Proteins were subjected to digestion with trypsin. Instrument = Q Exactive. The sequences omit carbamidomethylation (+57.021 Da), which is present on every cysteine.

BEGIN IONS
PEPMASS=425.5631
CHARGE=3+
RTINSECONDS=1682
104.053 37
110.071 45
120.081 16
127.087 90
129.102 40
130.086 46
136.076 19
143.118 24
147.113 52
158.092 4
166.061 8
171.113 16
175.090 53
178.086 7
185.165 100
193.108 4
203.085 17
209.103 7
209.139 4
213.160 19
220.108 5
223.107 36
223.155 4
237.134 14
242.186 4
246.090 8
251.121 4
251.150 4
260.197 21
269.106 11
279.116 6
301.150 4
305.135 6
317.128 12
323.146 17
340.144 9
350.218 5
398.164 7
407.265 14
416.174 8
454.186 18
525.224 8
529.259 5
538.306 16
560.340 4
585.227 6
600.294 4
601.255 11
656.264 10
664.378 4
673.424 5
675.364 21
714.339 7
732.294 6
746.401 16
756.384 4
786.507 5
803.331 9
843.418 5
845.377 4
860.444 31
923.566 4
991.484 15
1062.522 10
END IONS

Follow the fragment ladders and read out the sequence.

Taking the precursor at m/z 425.5631 with its charge of 3+, we get a neutral mass of 1273.667 Da.

From the C-terminus, the y series, with water plus one proton (19.018) as its origin:
y1 147.113: +128.095 = K
y2 260.197: +113.084 = L/I
y3 407.265: +147.068 = F
y4 538.306: +131.041 = M
y5 675.364: +137.058 = H
y6 746.401: +71.037 = A
y7 860.444: +114.043 = N
y8 991.484: +131.040 = M
y9 1062.522: +71.038 = A
From the last y ion to the whole peptide (MH+): 212.15 = tentatively L/I + V, order unknown

Sequence with mass gaps: {212.15}AMNAHMFLK. L is written for L/I.

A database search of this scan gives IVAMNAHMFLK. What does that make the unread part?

IV accounts for the 212.15 gap (calc. 212.152).
The whole peptide comes to 1273.668 Da, against 1273.667 measured.

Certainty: 99%
Ions assigned: 104.053 is immonium M, 110.071 is immonium H, 120.081 is immonium F, 129.102 is y1-H2O, 130.086 is y1-NH3, 143.118 is int VA-CO, 147.113 is y1, 171.113 is int VA, 175.090 is int AM-CO, 185.165 is a2, 203.085 is int AM, 209.103 is int AH, 213.160 is b2, 242.186 is y2-H2O, 246.090 is int MN, 251.121 is int MF-CO, 260.197 is y2, 269.106 is int HM, 279.116 is int MF, 317.128 is int AMN, 323.146 is int NAH, 340.144 is int AHM, 407.265 is y3, 416.174 is int HMF, 454.186 is int MNAH, 529.259 is int HMFL, 538.306 is y4, 675.364 is y5, 746.401 is y6, 843.418 is y7-NH3, 860.444 is y7, 991.484 is y8, 1062.522 is y9
Probably co-isolated: SYVHILSNVIK, charge 3, m/z 424.92; its peaks: 560.340 is y5, 673.424 is y6, 786.507 is y7, 923.566 is y8